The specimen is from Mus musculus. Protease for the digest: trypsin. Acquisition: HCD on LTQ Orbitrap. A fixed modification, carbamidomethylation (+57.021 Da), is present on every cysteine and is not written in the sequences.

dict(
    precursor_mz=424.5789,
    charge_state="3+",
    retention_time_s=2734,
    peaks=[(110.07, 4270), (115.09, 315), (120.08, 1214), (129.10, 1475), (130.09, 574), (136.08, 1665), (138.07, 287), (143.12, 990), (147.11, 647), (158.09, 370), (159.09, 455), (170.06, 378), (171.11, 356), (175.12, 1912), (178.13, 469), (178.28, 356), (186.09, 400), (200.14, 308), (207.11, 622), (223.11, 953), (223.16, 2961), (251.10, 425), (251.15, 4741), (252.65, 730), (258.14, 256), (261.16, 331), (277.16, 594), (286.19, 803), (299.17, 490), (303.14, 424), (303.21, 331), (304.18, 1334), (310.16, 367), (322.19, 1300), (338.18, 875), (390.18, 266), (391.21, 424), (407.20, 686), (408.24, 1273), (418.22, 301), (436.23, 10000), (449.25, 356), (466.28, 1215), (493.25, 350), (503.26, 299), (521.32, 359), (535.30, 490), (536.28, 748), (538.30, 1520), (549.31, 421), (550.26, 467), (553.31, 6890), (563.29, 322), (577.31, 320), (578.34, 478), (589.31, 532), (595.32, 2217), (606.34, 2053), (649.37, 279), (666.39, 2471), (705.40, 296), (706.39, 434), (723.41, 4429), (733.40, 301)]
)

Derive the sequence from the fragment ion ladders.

The 3+ precursor at m/z 424.5789 corresponds to a neutral mass of 1270.715 Da.

y series, C-terminal end first, starting from the mass of water plus a proton (19.018):
y1 147.11: +128.09 = K
y2 303.21: +156.10 = R
y3 466.28: +163.07 = Y
y4 553.31: +87.03 = S
y5 666.39: +113.08 = L/I
y6 723.41: +57.02 = G
Subtract the last y ion from the whole peptide (MH+): 548.31 = residues not identified by this step

Stepping through the b ions from the N-terminus, beginning from a proton (1.007):
b2 251.15: +250.14 = a mass that would fit H + L/I
b3 322.19: +71.04 = A
b4 436.23: +114.04 = N
b5 549.31: +113.08 = L/I
b6 606.34: +57.03 = G

The steps fix {250.14}ANLGLSYRK, where a mass stands for residues that they leave open. L = Leu or Ile.

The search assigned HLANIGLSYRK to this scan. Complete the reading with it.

HL accounts for the 250.14 gap (calc. 250.143).
The peptide's calculated mass is 1270.715 Da.

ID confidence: firm
Labelled peaks: b4 436.23; y4 553.31; b2 251.15; y6 723.41; H immonium 110.07; a2 223.16; y5 666.39; b6 606.34; Y immonium 136.08; y1-H2O 129.10; b3-H2O 304.18; b3 322.19; a4 408.24; y3 466.28; IG-CO internal 143.12; SY-CO internal 223.11; y2-NH3 286.19; y4-NH3 536.28; SYR internal 407.20; y1 147.11; y4++ 277.16; y1-NH3 130.09; b6-NH3 589.31; LAN internal 299.17; y4-H2O 535.30; a6 578.34; y6-NH3 706.39; SY internal 251.10; b5 549.31; AN internal 186.09; AN-CO internal 158.09; a5 521.32; y3-NH3 449.25; IG internal 171.11; y2 303.21; b4-H2O 418.22; y6-H2O 705.40; y5-NH3 649.37; GLS internal 258.14